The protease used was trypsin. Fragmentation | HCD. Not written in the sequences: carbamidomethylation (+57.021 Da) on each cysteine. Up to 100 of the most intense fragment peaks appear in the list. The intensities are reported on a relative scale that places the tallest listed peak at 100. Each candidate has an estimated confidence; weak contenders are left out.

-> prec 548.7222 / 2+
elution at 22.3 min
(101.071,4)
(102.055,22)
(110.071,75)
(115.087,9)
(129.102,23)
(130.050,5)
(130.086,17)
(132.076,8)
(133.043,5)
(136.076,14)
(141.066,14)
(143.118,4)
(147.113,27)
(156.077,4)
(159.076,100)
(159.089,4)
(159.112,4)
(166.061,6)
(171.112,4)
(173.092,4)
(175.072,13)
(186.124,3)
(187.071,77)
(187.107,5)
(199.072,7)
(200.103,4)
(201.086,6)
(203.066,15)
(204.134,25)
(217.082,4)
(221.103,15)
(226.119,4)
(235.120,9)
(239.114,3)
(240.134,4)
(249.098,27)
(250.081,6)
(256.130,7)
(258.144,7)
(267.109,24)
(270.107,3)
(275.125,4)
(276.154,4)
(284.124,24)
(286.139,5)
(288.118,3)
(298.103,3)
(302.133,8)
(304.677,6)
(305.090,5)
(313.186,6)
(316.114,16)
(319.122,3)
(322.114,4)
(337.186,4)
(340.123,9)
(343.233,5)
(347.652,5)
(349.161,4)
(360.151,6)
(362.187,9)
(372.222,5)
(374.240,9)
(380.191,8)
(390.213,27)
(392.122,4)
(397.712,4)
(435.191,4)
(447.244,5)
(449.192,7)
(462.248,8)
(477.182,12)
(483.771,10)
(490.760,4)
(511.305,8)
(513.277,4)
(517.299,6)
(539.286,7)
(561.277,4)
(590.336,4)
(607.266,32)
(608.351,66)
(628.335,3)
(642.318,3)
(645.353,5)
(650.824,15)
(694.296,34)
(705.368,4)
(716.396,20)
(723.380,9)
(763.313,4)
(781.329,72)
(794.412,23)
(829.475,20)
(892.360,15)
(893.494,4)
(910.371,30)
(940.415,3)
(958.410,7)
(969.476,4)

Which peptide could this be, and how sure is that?
DAESSGCWGK
How sure: very strong, 99%
Competing matches: none

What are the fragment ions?
147.113 is y1; 204.134 is y2; 390.213 is y3; 607.266 is y5; 694.296 is y6; 347.652 is y6++; 781.329 is y7; 910.371 is y8; 187.071 is b2; 316.114 is b3; 129.102 is y1-H2O; 130.086 is y1-NH3; 186.124 is y2-H2O; 187.107 is y2-NH3; 763.313 is y7-H2O; 892.360 is y8-H2O; 298.103 is b3-H2O; 159.076 is a2; 288.118 is a3; 305.090 is internal-SGC; 392.122 is internal-SSGC; 102.055 is immonium E; 133.043 is immonium C(cam); 159.089 is immonium W